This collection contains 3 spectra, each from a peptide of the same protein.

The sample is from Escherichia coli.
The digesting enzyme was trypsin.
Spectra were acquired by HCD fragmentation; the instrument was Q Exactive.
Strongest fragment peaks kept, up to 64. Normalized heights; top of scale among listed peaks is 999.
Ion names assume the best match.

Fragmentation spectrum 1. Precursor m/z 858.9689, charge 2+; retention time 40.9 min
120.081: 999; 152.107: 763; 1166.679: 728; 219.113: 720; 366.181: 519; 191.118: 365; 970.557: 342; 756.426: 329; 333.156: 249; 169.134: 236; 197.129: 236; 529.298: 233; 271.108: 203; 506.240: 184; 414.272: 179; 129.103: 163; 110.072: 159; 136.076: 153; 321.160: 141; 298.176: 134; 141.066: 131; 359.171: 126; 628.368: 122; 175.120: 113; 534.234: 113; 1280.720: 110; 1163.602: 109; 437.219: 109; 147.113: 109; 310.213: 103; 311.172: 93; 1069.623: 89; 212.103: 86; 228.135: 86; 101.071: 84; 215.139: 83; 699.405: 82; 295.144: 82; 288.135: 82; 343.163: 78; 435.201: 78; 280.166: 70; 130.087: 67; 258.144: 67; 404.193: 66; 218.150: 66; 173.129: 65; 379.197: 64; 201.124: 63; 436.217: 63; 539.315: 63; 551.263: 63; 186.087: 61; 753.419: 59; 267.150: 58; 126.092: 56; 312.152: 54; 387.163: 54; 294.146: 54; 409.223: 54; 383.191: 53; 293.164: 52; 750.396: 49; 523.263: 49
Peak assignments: y1 +K = 147.113; y2 +A = 218.150; y3 +K[Crotonyl] = 414.272; y4 +D = 529.298; y5 +V = 628.368; y6 +A = 699.405; y7 +G = 756.426; y9 +LT = 970.557; y10 +V = 1069.623; y11 +P = 1166.679; y12 +N = 1280.720; b2 +AF = 219.113; b3 +F = 366.181; b4 +A = 437.219; b5 +N = 551.263; b14^2 = 750.396; y1-H2O = 129.103; y1-NH3 = 130.087; y2-NH3 = 201.124; b5-NH3 = 534.234; a2 = 191.118; a4 = 409.223; int(PV-CO) = 169.134; int(AN) = 186.087; int(PV) = 197.129; int(NP) = 212.103; int(LT) = 215.139; int(GAV) = 228.135; int(FF-CO) = 267.150; int(FF) = 295.144; int(PVL) = 310.213; int(NPV) = 311.172; int(FAN) = 333.156; int(GAVD) = 343.163; int(DK[Crotonyl]A) = 383.191; int(PVLTGA) = 539.315; immonium F = 120.081
Match: AFFANPVLTGAVDK[Crotonyl]AK
How sure: 99%

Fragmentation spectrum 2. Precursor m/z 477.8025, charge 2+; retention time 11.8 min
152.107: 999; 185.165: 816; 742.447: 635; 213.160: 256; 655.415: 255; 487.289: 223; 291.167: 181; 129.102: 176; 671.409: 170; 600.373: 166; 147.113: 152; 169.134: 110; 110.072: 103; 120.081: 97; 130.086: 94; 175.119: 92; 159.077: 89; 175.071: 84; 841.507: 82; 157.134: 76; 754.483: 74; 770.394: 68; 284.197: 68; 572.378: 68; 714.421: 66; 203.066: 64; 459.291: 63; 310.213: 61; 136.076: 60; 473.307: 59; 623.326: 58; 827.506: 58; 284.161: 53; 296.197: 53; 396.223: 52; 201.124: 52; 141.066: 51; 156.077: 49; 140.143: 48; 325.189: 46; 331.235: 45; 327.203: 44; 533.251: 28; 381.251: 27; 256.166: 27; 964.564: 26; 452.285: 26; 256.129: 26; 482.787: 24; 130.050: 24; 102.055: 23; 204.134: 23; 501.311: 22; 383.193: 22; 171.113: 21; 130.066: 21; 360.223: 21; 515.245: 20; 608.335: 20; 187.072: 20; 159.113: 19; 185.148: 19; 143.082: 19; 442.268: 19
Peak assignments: y1 +K = 147.113; y2 +G = 204.134; y3 +S = 291.167; y4 +K[Crotonyl] = 487.289; y5 +I = 600.373; y6 +A = 671.409; y7 +A = 742.447; y8 +V = 841.507; b2 +LV = 213.160; b3 +A = 284.197; y1-H2O = 129.102; y1-NH3 = 130.086; y6-H2O^2 = 327.203; a2 = 185.165; int(AA) = 143.082; int(VA) = 171.113; int(AAI) = 256.166; int(K[Crotonyl]S) = 284.161; int(IK[Crotonyl]) = 310.213; int(AIK[Crotonyl]) = 381.251; int(AAIK[Crotonyl]) = 452.285
Match: LVAAIK[Crotonyl]SGK
How sure: 99%

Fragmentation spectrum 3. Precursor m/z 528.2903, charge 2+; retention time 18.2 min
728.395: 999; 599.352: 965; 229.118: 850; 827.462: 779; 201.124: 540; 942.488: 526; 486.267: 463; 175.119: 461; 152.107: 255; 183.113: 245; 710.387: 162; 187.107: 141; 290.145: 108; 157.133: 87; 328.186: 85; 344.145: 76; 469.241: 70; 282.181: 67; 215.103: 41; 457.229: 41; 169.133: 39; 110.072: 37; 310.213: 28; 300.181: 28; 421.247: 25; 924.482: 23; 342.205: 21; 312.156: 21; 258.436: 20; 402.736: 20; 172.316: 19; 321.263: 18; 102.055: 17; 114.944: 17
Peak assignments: y1 +R = 175.119; y2 +D = 290.145; y3 +K[Crotonyl] = 486.267; y4 +I = 599.352; y4^2 = 300.181; y5 +E = 728.395; y6 +V = 827.462; y7 +D = 942.488; b2 +LD = 229.118; b3 +V = 328.186; b4 +E = 457.229; y3-NH3 = 469.241; y5-H2O = 710.387; y7-H2O = 924.482; a2 = 201.124; int(DV-CO) = 187.107; int(DV) = 215.103; int(IK[Crotonyl]) = 310.213; int(K[Crotonyl]D) = 312.156; int(VEI) = 342.205; int(DVE) = 344.145; immonium E = 102.055
Match: LDVEIK[Crotonyl]DR
How sure: 99%

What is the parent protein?
2,3-bisphosphoglycerate-independent phosphoglycerate mutase (gpmI, Q8XDE9).

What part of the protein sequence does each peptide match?
LDVEIKDR (84-91), AFFANPVLTGAVDKAK (92-107), LVAAIKSGK (383-391).

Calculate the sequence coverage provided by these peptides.
The peptides cover 33 of the 514 residues, i.e. 6%.